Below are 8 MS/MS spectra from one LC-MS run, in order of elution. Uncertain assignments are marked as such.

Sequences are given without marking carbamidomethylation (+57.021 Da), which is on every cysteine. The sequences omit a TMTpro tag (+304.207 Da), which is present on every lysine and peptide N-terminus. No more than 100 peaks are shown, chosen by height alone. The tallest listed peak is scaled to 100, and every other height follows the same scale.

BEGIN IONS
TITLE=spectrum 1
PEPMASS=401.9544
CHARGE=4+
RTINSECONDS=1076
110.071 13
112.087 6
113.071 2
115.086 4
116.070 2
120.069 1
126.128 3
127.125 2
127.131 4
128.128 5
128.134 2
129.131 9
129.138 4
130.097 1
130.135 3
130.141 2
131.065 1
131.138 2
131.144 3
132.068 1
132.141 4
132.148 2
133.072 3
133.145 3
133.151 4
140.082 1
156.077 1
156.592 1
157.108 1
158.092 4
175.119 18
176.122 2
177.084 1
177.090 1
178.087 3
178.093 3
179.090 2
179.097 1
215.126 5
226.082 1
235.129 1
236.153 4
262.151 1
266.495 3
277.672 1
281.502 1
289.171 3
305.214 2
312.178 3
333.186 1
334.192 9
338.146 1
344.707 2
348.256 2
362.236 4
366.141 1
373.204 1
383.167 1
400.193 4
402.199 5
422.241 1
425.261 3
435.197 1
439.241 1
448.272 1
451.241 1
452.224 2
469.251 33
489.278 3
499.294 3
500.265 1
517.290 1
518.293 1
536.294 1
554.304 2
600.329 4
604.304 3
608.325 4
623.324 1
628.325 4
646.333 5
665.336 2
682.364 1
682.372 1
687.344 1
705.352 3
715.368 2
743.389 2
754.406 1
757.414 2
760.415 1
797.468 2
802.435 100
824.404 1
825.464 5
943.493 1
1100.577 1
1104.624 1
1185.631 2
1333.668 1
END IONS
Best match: ASRS[Phospho]HQELHR (prob. 0.60); AS[Phospho]RSHQELHR (prob. 0.40)
Positional isomers that this scan does not fully resolve.
Assigned peaks, taking the likeliest candidate: 175.12 [y1], 312.18 [y2], 156.59 [y2 2+], 425.26 [y3], 554.30 [y4], 682.36 [y5], 157.11 [y1-H2O], 158.09 [y1-NH3], 536.29 [y4-H2O], 665.34 [y5-NH3], 344.71 [b4-H3PO4 2+], 825.46 [b5-H3PO4], 348.26 [a1], 110.07 [immonium H], 112.09 [immonium R-NH3], 305.21 [tag ion], 126.13 [reporter], 127.13 [reporter], 127.13 [reporter], 128.13 [reporter], 128.13 [reporter], 129.13 [reporter], 129.14 [reporter], 130.14 [reporter], 130.14 [reporter], 131.14 [reporter], 131.14 [reporter], 132.14 [reporter], 132.15 [reporter], 133.15 [reporter], 133.15 [reporter], 176.12 [y1 isotope]

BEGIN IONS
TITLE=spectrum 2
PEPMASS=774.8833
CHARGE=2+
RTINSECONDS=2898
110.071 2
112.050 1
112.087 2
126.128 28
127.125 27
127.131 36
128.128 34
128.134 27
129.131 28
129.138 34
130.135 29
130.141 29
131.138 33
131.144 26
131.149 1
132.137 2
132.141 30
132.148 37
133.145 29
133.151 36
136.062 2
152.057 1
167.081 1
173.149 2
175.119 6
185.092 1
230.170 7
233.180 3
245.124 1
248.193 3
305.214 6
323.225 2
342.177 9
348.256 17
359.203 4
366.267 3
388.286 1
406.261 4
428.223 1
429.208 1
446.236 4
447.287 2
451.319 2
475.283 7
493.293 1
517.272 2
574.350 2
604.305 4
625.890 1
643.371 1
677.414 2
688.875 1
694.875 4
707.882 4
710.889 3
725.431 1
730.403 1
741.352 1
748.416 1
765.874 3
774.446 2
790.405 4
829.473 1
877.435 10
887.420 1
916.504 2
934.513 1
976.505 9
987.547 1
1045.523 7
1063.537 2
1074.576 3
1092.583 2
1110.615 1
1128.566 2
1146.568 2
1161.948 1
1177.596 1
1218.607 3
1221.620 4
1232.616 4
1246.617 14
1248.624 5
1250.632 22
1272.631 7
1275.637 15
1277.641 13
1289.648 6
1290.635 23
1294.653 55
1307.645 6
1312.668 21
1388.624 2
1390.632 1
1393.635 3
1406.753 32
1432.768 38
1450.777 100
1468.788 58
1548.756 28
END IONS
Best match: TS[Phospho]VSSVSASPSR (prob. 0.90)
PTMs: phosphorylation on S2 | Error: +0.2 ppm | Order not fixed by the main ion series: S5-V6, P10-S11
Assigned peaks: 175.12 [y1], 359.20 [y3], 446.24 [y4], 517.27 [y5], 604.31 [y6], 790.41 [y8], 877.44 [y9], 976.51 [y10], 406.26 [b1], 245.12 [y2-NH3], 342.18 [y3-NH3], 428.22 [y4-H2O], 429.21 [y4-NH3], 1045.52 [y11-H3PO4], 475.28 [b2-H3PO4], 574.35 [b3-H3PO4], 741.35 [b4-H2O], 748.42 [b5-H3PO4], 934.51 [b7-H3PO4], 1092.58 [b9-H3PO4], 765.87 [parent-H2O 2+], 1548.76 [parent], 112.09 [immonium R-NH3], 305.21 [tag ion], 126.13 [reporter], 127.13 [reporter], 127.13 [reporter], 128.13 [reporter], 128.13 [reporter], 129.13 [reporter], 129.14 [reporter], 130.14 [reporter], 130.14 [reporter], 131.14 [reporter], 131.14 [reporter], 131.15 [reporter], 132.14 [reporter], 132.14 [reporter], 132.15 [reporter], 133.15 [reporter], 133.15 [reporter]

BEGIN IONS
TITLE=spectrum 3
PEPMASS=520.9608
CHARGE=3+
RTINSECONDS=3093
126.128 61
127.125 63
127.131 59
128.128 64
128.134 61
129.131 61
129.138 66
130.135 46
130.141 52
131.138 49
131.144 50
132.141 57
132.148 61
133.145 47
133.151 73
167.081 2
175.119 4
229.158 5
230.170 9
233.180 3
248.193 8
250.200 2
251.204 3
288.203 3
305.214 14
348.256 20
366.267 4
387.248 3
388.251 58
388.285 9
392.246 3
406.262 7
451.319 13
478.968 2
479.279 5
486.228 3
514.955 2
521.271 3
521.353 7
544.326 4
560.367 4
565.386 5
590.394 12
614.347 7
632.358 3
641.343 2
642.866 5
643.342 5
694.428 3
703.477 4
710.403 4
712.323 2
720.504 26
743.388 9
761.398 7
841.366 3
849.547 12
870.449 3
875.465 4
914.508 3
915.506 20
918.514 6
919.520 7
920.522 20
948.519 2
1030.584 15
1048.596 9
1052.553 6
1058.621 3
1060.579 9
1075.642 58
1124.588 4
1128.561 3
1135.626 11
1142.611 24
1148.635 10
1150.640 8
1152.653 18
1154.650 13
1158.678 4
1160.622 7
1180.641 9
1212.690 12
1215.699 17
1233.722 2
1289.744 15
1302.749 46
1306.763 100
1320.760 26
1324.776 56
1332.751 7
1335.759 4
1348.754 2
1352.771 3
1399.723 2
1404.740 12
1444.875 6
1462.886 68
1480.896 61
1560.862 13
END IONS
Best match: T[Phospho]PEEIRK (prob. 0.60); T[Phospho]PEELRK (prob. 0.30)
Leucine and isoleucine cannot be told apart here.
Assigned peaks, taking the likeliest candidate: 451.32 [y1], 720.50 [y3], 849.55 [y4], 1075.64 [y6], 486.23 [b1], 712.32 [b3], 841.37 [b4], 590.39 [y2-NH3], 703.48 [y3-NH3], 1058.62 [y6-NH3], 614.35 [b3-H3PO4], 743.39 [b4-H3PO4], 514.96 [parent-H2O 3+], 1560.86 [parent], 305.21 [tag ion], 126.13 [reporter], 127.13 [reporter], 127.13 [reporter], 128.13 [reporter], 128.13 [reporter], 129.13 [reporter], 129.14 [reporter], 130.14 [reporter], 130.14 [reporter], 131.14 [reporter], 131.14 [reporter], 132.14 [reporter], 132.15 [reporter], 133.15 [reporter], 133.15 [reporter]

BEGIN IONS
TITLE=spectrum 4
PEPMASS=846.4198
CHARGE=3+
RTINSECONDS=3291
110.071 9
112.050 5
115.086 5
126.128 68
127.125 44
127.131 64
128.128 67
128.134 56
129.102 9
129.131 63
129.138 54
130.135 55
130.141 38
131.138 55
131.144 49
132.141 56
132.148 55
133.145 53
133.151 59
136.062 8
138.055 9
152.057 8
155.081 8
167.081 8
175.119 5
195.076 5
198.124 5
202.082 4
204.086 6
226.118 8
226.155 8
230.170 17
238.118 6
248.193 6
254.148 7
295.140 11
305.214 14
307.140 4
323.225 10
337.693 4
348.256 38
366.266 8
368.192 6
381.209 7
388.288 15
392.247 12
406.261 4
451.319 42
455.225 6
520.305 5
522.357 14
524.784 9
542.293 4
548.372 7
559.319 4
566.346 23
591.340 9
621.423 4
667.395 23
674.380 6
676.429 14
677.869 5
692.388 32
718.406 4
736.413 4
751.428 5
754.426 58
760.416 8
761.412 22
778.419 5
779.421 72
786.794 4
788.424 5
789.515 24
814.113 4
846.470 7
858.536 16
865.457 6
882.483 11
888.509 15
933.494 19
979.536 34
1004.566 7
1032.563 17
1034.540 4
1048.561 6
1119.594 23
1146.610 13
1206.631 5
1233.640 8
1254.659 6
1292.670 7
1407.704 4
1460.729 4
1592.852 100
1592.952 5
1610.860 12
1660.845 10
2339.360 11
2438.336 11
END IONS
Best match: TNATSPGVNSSAS[Phospho]PQSTDK (prob. 0.99)
PTMs: phosphorylation on S13 | Error: +2.8 ppm | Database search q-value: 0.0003 | Order not fixed by the main ion series: P6-G7, S11-S13
Assigned peaks: 451.32 [y1], 566.35 [y2], 667.40 [y3], 754.43 [y4], 882.48 [y5], 979.54 [y6], 406.26 [b1], 520.31 [b2], 591.34 [b3], 692.39 [b4], 779.42 [b5], 933.49 [b7], 1032.56 [b8], 1146.61 [b9], 1233.64 [b10], 736.41 [y4-H2O], 865.46 [y5-NH3], 1048.56 [y7-H3PO4], 524.78 [y7-H3PO4 2+], 1119.59 [y8-H3PO4], 1206.63 [y9-H3PO4], 1407.70 [y11-H3PO4], 1660.85 [y14-H3PO4], 674.38 [b4-H2O], 761.41 [b5-H2O], 1460.73 [b13-H3PO4], 751.43 [a5], 1004.57 [a8], 155.08 [int(PG)], 198.12 [int(PQ-CO)], 202.08 [int(NS)], 226.12 [int(PQ)], 254.15 [int(PGV)], 368.19 [int(PGVN)], 455.23 [int(PGVNS)], 305.21 [tag ion], 126.13 [reporter], 127.13 [reporter], 127.13 [reporter], 128.13 [reporter], 128.13 [reporter], 129.13 [reporter], 129.14 [reporter], 130.14 [reporter], 130.14 [reporter], 131.14 [reporter], 131.14 [reporter], 132.14 [reporter], 132.15 [reporter], 133.15 [reporter], 133.15 [reporter]

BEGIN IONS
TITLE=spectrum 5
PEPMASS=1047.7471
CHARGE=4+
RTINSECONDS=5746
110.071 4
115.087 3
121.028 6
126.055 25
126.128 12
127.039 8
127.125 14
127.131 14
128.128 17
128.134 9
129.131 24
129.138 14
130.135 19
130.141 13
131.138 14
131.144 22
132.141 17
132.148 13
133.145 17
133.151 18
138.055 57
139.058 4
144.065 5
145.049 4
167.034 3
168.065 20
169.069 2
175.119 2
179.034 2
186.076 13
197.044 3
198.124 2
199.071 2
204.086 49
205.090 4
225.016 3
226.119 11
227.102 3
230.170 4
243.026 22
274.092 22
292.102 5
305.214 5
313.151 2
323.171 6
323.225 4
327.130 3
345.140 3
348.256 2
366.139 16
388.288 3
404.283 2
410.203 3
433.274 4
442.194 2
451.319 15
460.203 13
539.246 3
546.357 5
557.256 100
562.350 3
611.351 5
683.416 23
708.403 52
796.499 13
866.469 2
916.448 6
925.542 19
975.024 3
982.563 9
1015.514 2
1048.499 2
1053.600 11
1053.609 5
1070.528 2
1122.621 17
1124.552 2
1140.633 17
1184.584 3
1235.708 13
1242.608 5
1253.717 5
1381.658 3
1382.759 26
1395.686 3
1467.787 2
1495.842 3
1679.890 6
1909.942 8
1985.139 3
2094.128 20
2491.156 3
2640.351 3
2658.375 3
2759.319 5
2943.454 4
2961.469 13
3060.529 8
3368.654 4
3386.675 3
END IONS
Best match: QLHIEGASLELS[Phospho]DDDTESKTSDVNETQPPQSE (prob. 0.80)
Assigned peaks: 460.20 [y4], 557.26 [y5], 433.27 [b1], 546.36 [b2], 683.42 [b3], 796.50 [b4], 925.54 [b5], 982.56 [b6], 1053.60 [b7], 1140.63 [b8], 1253.72 [b9], 1382.76 [b10], 1495.84 [b11], 345.14 [y3-H2O], 442.19 [y4-H2O], 539.25 [y5-H2O], 1122.62 [b8-H2O], 1235.71 [b9-H2O], 1679.89 [b13-H3PO4], 1909.94 [b15-H3PO4], 1070.53 [b17-H3PO4 2+], 313.15 [int(PQS)], 323.17 [int(QPP)], 410.20 [int(PPQS)], 110.07 [immonium H], 305.21 [tag ion], 126.13 [reporter], 127.13 [reporter], 127.13 [reporter], 128.13 [reporter], 128.13 [reporter], 129.13 [reporter], 129.14 [reporter], 130.14 [reporter], 130.14 [reporter], 131.14 [reporter], 131.14 [reporter], 132.14 [reporter], 132.15 [reporter], 133.15 [reporter], 133.15 [reporter]

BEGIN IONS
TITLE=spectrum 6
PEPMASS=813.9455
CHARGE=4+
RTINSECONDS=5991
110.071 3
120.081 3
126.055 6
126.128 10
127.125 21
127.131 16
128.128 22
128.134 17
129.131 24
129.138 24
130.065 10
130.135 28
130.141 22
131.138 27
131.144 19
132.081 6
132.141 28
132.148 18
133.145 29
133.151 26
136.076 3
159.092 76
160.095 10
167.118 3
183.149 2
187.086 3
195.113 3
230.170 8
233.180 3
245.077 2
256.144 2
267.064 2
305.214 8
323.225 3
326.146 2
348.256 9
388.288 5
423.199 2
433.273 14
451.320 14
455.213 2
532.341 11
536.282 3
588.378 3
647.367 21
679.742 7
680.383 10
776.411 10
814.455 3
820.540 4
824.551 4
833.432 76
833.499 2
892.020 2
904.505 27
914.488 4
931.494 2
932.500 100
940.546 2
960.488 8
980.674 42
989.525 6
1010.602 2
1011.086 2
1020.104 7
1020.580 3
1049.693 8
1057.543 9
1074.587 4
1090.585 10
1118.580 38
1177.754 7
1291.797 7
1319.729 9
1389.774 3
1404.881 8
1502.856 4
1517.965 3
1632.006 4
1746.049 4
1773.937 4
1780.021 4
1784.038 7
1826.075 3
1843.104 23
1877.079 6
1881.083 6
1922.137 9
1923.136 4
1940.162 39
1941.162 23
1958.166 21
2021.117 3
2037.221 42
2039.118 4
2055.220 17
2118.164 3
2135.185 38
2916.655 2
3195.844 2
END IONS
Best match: QVDEGVWPPPNNLLNQS[Phospho]PKK (prob. 0.99)
PTMs: phosphorylation on S17 | Error: +0.1 ppm | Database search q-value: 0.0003 | Order not fixed by the main ion series: P8-L13, N15-S17, P18-K19
Assigned peaks: 451.32 [y1], 980.67 [y3], 1389.77 [y6], 1502.86 [y7], 2135.19 [y13], 433.27 [b1], 532.34 [b2], 647.37 [b3], 776.41 [b4], 833.43 [b5], 932.50 [b6], 1118.58 [b7], 1049.69 [y4-H3PO4], 1177.75 [y5-H3PO4], 1291.80 [y6-H3PO4], 1404.88 [y7-H3PO4], 1517.97 [y8-H3PO4], 1632.01 [y9-H3PO4], 1746.05 [y10-H3PO4], 1843.10 [y11-H3PO4], 1940.16 [y12-H3PO4], 2021.12 [y12-NH3], 2037.22 [y13-H3PO4], 2118.16 [y13-NH3], 914.49 [b6-H2O], 904.51 [a6], 1090.59 [a7], 167.12 [int(PP-CO)], 195.11 [int(PP)], 245.08 [int(DE)], 326.15 [int(PNN)], 423.20 [int(PPNN)], 536.28 [int(PPNNL)], 159.09 [immonium W], 305.21 [tag ion], 126.13 [reporter], 127.13 [reporter], 127.13 [reporter], 128.13 [reporter], 128.13 [reporter], 129.13 [reporter], 129.14 [reporter], 130.14 [reporter], 130.14 [reporter], 131.14 [reporter], 131.14 [reporter], 132.14 [reporter], 132.15 [reporter], 133.15 [reporter], 133.15 [reporter], 160.10 [immonium W isotope], 1941.16 [y12-H3PO4 isotope]

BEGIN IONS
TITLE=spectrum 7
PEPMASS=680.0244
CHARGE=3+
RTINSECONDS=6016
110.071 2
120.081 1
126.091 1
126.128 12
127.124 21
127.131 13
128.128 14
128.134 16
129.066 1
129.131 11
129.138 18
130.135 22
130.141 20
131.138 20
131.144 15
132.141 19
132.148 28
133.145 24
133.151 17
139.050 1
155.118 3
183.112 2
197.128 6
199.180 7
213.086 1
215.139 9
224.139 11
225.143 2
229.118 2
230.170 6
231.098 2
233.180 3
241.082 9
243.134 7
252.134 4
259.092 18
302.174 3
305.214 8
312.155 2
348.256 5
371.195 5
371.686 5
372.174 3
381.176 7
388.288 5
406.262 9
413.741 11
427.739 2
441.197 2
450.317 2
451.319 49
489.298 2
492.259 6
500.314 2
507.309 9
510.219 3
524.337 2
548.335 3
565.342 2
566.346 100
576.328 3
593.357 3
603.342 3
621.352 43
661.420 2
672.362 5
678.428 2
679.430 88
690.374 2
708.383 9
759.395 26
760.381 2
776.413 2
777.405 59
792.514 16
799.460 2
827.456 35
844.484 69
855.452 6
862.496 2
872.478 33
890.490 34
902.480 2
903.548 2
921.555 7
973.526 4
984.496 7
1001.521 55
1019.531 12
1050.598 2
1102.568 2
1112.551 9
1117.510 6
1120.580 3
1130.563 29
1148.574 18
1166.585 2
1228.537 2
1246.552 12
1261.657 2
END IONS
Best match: TTNSS[Phospho]LEEIIDK (prob. 0.98)
PTMs: phosphorylation on S5 | Error: -0.7 ppm | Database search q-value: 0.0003 | Order not fixed by the main ion series: S5-L6
Assigned peaks: 451.32 [y1], 566.35 [y2], 792.51 [y4], 921.56 [y5], 1050.60 [y6], 406.26 [b1], 507.31 [b2], 621.35 [b3], 708.38 [b4], 1117.51 [b7], 1246.55 [b8], 548.34 [y2-H2O], 661.42 [y3-H2O], 903.55 [y5-H2O], 489.30 [b2-H2O], 603.34 [b3-H2O], 690.37 [b4-H2O], 777.41 [b5-H3PO4], 890.49 [b6-H3PO4], 1019.53 [b7-H3PO4], 1148.57 [b8-H3PO4], 1228.54 [b8-H2O], 1261.66 [b9-H3PO4], 593.36 [a3], 215.14 [int(LE-CO)], 229.12 [int(ID)], 231.10 [int(EE-CO)], 241.08 [int(EE-H2O)], 243.13 [int(LE)], 259.09 [int(EE)], 372.17 [int(LEE)], 305.21 [tag ion], 126.13 [reporter], 127.12 [reporter], 127.13 [reporter], 128.13 [reporter], 128.13 [reporter], 129.13 [reporter], 129.14 [reporter], 130.14 [reporter], 130.14 [reporter], 131.14 [reporter], 131.14 [reporter], 132.14 [reporter], 132.15 [reporter], 133.15 [reporter], 133.15 [reporter]

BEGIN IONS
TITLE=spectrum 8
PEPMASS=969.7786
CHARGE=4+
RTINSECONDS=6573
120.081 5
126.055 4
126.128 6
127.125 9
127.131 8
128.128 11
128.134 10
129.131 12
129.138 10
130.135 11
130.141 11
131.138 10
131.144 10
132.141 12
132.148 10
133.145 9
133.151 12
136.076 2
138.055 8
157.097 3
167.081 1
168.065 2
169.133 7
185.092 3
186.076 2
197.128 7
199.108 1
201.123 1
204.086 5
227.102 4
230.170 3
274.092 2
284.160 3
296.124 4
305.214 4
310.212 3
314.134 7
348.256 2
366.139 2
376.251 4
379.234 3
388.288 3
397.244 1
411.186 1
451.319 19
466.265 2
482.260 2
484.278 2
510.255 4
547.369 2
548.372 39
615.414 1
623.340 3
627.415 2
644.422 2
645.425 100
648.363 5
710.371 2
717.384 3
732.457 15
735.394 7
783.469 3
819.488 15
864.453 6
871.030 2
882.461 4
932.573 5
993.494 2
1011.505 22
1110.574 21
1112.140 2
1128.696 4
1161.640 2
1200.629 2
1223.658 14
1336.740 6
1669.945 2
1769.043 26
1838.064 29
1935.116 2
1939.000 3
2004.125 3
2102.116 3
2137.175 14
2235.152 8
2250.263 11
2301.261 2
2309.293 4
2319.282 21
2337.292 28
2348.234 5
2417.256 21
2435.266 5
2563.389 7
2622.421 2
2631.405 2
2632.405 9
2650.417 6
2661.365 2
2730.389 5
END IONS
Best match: ASGQSFEVILKS[Phospho]PSDLSPESPVLSSPPK (prob. 0.95)
PTMs: phosphorylation on S12 | Error: +1.6 ppm | Order not fixed by the main ion series: S2-Q4, S12-D15, P18-E19, P21-V22
Assigned peaks: 451.32 [y1], 548.37 [y2], 645.43 [y3], 732.46 [y4], 819.49 [y5], 932.57 [y6], 1128.70 [y8], 376.25 [b1], 648.36 [b4], 735.39 [b5], 882.46 [b6], 1011.51 [b7], 1110.57 [b8], 1223.66 [b9], 1336.74 [b10], 1769.04 [b11], 2235.15 [b15], 2348.23 [b16], 2435.27 [b17], 2661.37 [b19], 627.42 [y3-H2O], 717.38 [b5-H2O], 864.45 [b6-H2O], 993.49 [b7-H2O], 1838.06 [b12-H3PO4], 1935.12 [b13-H3PO4], 2102.12 [b14-H2O], 2137.18 [b15-H3PO4], 2250.26 [b16-H3PO4], 2337.29 [b17-H3PO4], 2417.26 [b17-H2O], 2563.39 [b19-H3PO4], 2650.42 [b20-H3PO4], 2730.39 [b20-H2O], 348.26 [a1], 157.10 [int(PS-CO)], 167.08 [int(PS-H2O)], 169.13 [int(PV-CO)], 185.09 [int(PS)], 197.13 [int(PV)], 199.11 [int(PE-CO)], 201.12 [int(LS)], 227.10 [int(PE)], 284.16 [int(SPV)], 296.12 [int(SPE-H2O)], 310.21 [int(PVL)], 314.13 [int(SPE)], 397.24 [int(SPVL)], 411.19 [int(PESP)], 484.28 [int(PVLSS)], 510.26 [int(PESPV)], 623.34 [int(PESPVL)], 120.08 [immonium F], 305.21 [tag ion], 126.13 [reporter], 127.13 [reporter], 127.13 [reporter], 128.13 [reporter], 128.13 [reporter], 129.13 [reporter], 129.14 [reporter], 130.14 [reporter], 130.14 [reporter], 131.14 [reporter], 131.14 [reporter], 132.14 [reporter], 132.15 [reporter], 133.15 [reporter], 133.15 [reporter]

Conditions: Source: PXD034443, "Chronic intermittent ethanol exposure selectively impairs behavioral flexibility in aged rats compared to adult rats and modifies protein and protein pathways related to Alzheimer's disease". organism=Rattus norvegicus. Sample details: material: hippocampus; time: aged (70 weeks old at start); extract: phosphopeptide enrichment; tmt mix: ethanol gavage and water gavage rats; fraction: 5. Proteins were subjected to digestion with trypsin. Measured on Q Exactive HF.